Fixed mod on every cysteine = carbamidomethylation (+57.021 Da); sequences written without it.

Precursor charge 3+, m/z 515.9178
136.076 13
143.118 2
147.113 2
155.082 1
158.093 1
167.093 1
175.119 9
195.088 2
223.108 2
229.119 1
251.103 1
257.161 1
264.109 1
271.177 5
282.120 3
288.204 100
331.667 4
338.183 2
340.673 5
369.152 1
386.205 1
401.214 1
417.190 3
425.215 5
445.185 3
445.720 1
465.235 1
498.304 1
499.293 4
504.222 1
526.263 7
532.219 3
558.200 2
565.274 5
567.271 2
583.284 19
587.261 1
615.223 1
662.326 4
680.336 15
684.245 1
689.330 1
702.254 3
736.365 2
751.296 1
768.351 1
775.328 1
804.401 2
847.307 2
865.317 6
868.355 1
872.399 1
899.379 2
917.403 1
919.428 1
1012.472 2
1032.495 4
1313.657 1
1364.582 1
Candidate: APMIM[+15.9949]GHEASGTVTK, probability 75%; or APM[+15.9949]IMGHEASGTVTK, probability 15%
Neutral mass: 1544.732 Da
Annotation (top candidate):
136.076 13 ?
143.118 2 ?
147.113 2 y1
155.082 1 ?
158.093 1 ?
167.093 1 ?
175.119 9 ?
195.088 2 ?
223.108 2 ?
229.119 1 ?
251.103 1 ?
257.161 1 ?
264.109 1 ?
271.177 5 ?
282.120 3 ?
288.204 100 ?
331.667 4 ?
338.183 2 ?
340.673 5 ?
369.152 1 ?
386.205 1 ?
401.214 1 ?
417.190 3 ?
425.215 5 ?
445.185 3 ?
445.720 1 ?
465.235 1 y9 2+
498.304 1 ?
499.293 4 ?
504.222 1 ?
526.263 7 ?
532.219 3 ?
558.200 2 ?
565.274 5 ?
567.271 2 y11 2+
583.284 19 ?
587.261 1 ?
615.223 1 ?
662.326 4 ?
680.336 15 y13-H2O 2+
684.245 1 ?
689.330 1 y13 2+
702.254 3 ?
736.365 2 ?
751.296 1 ?
768.351 1 ?
775.328 1 ?
804.401 2 ?
847.307 2 ?
865.317 6 ?
868.355 1 ?
872.399 1 ?
899.379 2 ?
917.403 1 ?
919.428 1 ?
1012.472 2 ?
1032.495 4 ?
1313.657 1 y13-CH4SO
1364.582 1 ?
Probably co-isolated: YSGHSMSDPGTSYR, charge 3, m/z 515.55; its peaks: y1 175.12, b2 251.10, y2 338.18, y3 425.22, b4 445.19, y4 526.26, b5 532.22, y5 583.28, b8 865.32

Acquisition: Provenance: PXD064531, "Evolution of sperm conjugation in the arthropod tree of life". Sample conditions: organism: Cuerna striata; material: spermatostyles (pooled from several males); extract: SDS-PAGE gel slice, in-gel tryptic digest; fraction: gel slice 4. Proteolysis: trypsin. The mass spectrometer was Orbitrap Fusion Lumos.